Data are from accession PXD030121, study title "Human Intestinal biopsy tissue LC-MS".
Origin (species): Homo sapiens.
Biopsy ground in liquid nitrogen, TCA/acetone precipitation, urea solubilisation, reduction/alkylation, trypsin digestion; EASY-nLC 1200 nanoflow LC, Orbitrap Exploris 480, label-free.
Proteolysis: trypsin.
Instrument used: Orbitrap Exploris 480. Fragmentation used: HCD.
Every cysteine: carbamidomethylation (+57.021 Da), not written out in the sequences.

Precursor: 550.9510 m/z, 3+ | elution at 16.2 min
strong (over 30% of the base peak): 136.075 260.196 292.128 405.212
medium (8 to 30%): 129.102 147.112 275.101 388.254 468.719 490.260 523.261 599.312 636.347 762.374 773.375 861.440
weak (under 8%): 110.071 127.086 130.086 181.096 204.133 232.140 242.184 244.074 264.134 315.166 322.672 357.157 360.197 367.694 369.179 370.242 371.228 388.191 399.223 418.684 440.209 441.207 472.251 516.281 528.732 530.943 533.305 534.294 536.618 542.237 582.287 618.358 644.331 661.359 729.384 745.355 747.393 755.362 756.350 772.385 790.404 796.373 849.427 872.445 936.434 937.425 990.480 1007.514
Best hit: KQINDYVEK[Carbamyl]GTQGK, highly likely
Cleavages seen: 8 of 13 | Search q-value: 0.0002 | Organism: Homo sapiens | Order taken from the database: K1-I3, N4-D5, G10-Q12
Assignments:
- 129.102: y1-H2O
- 130.086: y1-NH3
- 136.075: immonium Y
- 147.112: y1
- 204.133: y2
- 315.166: y3-NH3
- 322.672: y6-NH3^2
- 370.242: b3
- 472.251: y5-H2O
- 490.260: y5
- 582.287: b5-NH3
- 599.312: b5
- 644.331: y6-NH3
- 661.359: y6
- 762.374: b6
- 772.385: y7-H2O
- 773.375: y7-NH3
- 790.404: y7
- 861.440: b7
- 872.445: y8-NH3
- 990.480: b8